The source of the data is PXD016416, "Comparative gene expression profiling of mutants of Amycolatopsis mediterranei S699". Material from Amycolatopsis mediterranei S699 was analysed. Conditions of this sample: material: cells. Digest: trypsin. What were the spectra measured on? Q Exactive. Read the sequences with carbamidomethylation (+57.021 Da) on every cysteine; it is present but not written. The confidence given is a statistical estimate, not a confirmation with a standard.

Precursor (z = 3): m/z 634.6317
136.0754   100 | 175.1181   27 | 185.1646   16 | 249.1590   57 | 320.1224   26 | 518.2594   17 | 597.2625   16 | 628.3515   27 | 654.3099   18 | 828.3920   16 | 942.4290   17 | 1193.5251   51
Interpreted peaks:
ion	m/z
Imm-Y	136.0754
y1	175.1181
a2	249.1590
internal DGF	320.1224
y4	518.2594
y10++	597.2625
y6	828.3920
y7	942.4290
y10	1193.5251
Ranked matches:
- IYDGFLGGHNFYEVDR - fairly high
Calculated monoisotopic mass: 1900.8744 Da | Precursor mass error: -0.6 ppm | Share of listed intensity explained: 84% | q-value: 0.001 | Source protein: S-adenosyl methyltransferase (RAM_29985, A0A9R0P193) | Residues: 27-42 | Protein's organism: Amycolatopsis mediterranei | Measured neutral mass: 1900.873 Da | Order not shown by the fragments: I1-L6, G7-H9, F11-Y12, E13-D15